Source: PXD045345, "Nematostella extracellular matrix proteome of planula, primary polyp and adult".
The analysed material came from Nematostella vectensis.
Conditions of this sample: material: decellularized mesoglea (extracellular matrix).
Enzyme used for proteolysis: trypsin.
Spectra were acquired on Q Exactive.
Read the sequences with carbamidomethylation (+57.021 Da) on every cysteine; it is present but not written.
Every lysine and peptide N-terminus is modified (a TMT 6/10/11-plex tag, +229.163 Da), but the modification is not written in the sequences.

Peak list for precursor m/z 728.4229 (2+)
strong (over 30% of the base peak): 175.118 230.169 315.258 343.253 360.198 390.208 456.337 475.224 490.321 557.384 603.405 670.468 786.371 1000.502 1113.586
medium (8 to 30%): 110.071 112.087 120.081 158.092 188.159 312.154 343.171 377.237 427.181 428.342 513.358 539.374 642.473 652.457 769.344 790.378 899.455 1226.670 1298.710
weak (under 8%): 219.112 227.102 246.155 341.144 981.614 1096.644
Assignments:
y1 +R: 175.12
y2 +A: 246.16
y3 +N: 360.20
y4 +D: 475.22
y7 +PVD: 786.37
y8 +I: 899.46
y9 +T: 1000.50
y10 +I: 1113.59
b1 +L: 343.25
b2 +I: 456.34
b3 +T: 557.38
b4 +I: 670.47
b7 +PVD: 981.61
b8 +D: 1096.64
y1-NH3: 158.09
y3-NH3: 343.17
y7-NH3: 769.34
b3-H2O: 539.37
b4-H2O: 652.46
a1: 315.26
a2: 428.34
a4: 642.47
int PVD: 312.15
int PVDD: 427.18
Imm-R-NH3: 112.09
intact tag: 230.17
Putative peptide: LITIPVDDNAR
Confidence: 0.99
Chemical formula: C61[13C]4H111N16[15N]O20; Calculated mass: 1454.8296 Da; Explained intensity: 75%; Bonds covered: 8 of 10; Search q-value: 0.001; Measured neutral mass: 1454.831 Da; Specificity: one end was not made by the enzyme; Stretches of unproven order: P5-D7